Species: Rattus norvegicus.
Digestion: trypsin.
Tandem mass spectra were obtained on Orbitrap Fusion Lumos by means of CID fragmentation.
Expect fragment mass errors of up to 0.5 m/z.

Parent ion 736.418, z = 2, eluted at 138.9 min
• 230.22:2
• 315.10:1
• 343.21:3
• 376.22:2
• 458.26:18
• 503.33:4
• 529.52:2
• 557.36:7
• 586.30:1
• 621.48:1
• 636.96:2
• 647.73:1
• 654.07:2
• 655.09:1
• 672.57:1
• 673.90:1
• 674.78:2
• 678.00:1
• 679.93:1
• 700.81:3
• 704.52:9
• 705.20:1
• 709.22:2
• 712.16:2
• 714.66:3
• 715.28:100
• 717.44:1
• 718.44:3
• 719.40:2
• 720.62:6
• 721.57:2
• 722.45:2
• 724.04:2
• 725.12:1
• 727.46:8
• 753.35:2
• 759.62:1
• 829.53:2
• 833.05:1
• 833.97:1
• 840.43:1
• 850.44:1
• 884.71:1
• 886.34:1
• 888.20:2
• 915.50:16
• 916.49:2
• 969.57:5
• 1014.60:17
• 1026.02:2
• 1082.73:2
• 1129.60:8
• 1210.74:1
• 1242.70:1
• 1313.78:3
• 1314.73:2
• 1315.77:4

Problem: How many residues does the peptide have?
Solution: Peptide length = 11 residues.

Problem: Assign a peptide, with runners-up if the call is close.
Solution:
1. (+229.16)-IDVPVSEIQSR (prob. 0.99)

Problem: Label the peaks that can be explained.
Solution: [(458.26, "b2"), (1014.60, "y9"), (915.50, "y8"), (1129.60, "y10"), (727.46, "precursor-H2O^2"), (557.36, "b3"), (969.57, "b7"), (503.33, "y4"), (343.21, "b1"), (753.35, "b5"), (916.49, "y8 isotope"), (1210.74, "b9")]

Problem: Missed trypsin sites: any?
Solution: No missed sites.

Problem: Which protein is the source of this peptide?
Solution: NADH dehydrogenase [ubiquinone] 1 alpha subcomplex subunit 10, mitochondrial (Ndufa10, Q561S0), residues 207 to 217; number of other genes with the same peptide: 1.

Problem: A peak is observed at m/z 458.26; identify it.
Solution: You are looking at b2 at m/z 458.26, which corresponds to the first 2 residues (ID), charge 1+.